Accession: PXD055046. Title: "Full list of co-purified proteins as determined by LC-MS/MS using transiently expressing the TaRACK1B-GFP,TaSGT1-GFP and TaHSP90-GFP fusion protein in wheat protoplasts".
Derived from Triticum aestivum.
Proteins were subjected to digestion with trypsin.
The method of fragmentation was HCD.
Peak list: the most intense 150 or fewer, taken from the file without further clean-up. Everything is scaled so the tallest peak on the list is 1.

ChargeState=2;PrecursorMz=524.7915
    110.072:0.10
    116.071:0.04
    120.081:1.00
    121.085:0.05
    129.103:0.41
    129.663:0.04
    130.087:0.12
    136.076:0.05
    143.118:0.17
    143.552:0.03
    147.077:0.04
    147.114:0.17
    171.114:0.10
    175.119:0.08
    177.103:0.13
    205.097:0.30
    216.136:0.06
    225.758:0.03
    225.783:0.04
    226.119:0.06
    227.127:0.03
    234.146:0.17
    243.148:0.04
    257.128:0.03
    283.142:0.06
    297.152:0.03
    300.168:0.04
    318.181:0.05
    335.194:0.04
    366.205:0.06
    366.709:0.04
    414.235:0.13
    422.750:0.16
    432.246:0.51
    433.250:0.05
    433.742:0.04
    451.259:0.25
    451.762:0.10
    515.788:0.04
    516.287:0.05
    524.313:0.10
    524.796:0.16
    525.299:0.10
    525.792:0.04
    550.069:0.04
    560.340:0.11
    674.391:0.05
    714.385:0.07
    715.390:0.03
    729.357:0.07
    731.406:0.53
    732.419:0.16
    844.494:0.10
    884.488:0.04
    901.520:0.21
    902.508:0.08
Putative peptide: FGLGNKPTSK
Posterior probability: 99%
Modified residues: none
Chemical formula: C47H77N13O14
Mass error: -2.7 ppm
Bonds covered: 9 of 9
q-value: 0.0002
Measured neutral mass: 1047.568 Da
Peak annotations:
ion	m/z
Imm-F	120.081
y7	731.406
y4	432.246
y1-H2O	129.103
b2	205.097
y9++	451.259
y9	901.520
y2	234.146
y1	147.114
GL-CO internal	143.118
p++	524.796
y8++	422.750
y4-H2O	414.235
a2	177.103
y1-NH3	130.087
y5	560.340
y8	844.494
y9++ 13C	451.762
p++ 13C	525.299
GL internal	171.114
b7	714.385
y7++	366.205
y2-H2O	216.136
p-NH3++	516.287
b3	318.181
Imm-F 13C	121.085
y4 13C	433.250
y6	674.391
p-H2O++	515.788
y9-NH3	884.488
y3	335.194
b3-H2O	300.168
y7++ 13C	366.709
b7 13C	715.390